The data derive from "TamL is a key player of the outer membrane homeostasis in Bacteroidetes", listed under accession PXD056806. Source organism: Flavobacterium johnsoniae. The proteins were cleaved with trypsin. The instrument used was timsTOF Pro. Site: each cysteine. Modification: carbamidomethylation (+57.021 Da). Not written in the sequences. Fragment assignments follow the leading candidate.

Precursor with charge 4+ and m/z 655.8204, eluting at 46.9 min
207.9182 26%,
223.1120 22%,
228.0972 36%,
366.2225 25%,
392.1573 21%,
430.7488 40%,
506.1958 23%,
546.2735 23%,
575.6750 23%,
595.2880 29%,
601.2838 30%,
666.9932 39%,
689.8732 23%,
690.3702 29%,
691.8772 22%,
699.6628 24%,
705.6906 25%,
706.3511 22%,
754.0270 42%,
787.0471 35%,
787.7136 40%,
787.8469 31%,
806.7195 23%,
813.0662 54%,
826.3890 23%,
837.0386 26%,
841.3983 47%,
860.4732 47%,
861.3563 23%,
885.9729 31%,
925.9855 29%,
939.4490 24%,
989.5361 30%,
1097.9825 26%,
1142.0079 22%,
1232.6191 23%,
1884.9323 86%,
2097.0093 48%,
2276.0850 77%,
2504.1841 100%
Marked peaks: 366.2225 y6++; 860.4732 y7+ +E; 430.7488 y7++; 989.5361 y8+ +E; 689.8732 y11++ +KFN; 1884.9323 y15+; 666.9932 y16+++ +N; 2276.0850 y18+ +YN; 1232.6191 y10-H2O+; 2504.1841 y21-NH3+; 392.1573 int. YNN; 690.3702 y11++ iso1
Best hit: VSGTYNNDEYVKFNEELNKTQK
Est. probability: 90%
Other contenders: none in contention
Modifications: none
Elemental formula: C114H174N30O41
Precursor error: +2.8 ppm
Intensity explained: 39%
Backbone bonds with an ion: 7 of 21
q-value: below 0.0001
Precursor neutral mass: 2619.252 Da
Stretches of unproven order: V1-T4, Y5-N6, D8-V11, K12-N14, L17-K22